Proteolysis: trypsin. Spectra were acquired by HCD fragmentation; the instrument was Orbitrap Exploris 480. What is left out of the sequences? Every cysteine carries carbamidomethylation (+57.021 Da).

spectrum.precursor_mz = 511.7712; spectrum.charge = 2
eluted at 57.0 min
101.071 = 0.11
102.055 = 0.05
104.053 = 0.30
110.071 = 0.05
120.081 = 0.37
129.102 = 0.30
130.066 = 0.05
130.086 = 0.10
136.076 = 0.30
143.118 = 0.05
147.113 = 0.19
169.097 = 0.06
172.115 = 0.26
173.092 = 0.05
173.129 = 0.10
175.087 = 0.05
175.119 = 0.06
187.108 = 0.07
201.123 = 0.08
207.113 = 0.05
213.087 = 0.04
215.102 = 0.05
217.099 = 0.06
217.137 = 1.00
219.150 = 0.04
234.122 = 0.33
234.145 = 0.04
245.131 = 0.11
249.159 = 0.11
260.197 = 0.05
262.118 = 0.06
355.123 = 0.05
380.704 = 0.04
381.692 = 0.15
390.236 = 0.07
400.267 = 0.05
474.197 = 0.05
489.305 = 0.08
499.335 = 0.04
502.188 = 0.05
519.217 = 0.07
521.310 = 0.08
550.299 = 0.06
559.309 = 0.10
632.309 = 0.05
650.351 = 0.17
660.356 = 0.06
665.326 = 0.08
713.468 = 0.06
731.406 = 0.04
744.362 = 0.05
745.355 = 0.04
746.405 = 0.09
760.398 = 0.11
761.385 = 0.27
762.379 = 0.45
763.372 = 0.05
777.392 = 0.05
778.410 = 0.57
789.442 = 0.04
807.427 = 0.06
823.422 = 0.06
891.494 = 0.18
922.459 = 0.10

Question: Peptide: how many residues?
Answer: Number of residues: 8.

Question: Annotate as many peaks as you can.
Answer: 101.07 is immonium Q | 102.06 is immonium E | 104.05 is immonium M | 120.08 is immonium F | 129.10 is y1-H2O | 130.09 is y1-NH3 | 147.11 is y1 | 217.14 is a2 | 245.13 is b2 | 260.20 is y2 | 380.70 is y6-H2O++ | 390.24 is y3-NH3 | 519.22 is internal-QENF | 521.31 is y4 | 650.35 is y5 | 760.40 is y6-H2O | 761.39 is y6-NH3 | 778.41 is y6 | 891.49 is y7

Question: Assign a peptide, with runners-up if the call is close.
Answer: MIQENFIK
Confidence: 0.99
Likely also present: NFPDFQQK (2+, m/z 512.25): 262.12 is b2 | 474.20 is b4 | 550.30 is y4 | 665.33 is y5 | 762.38 is y6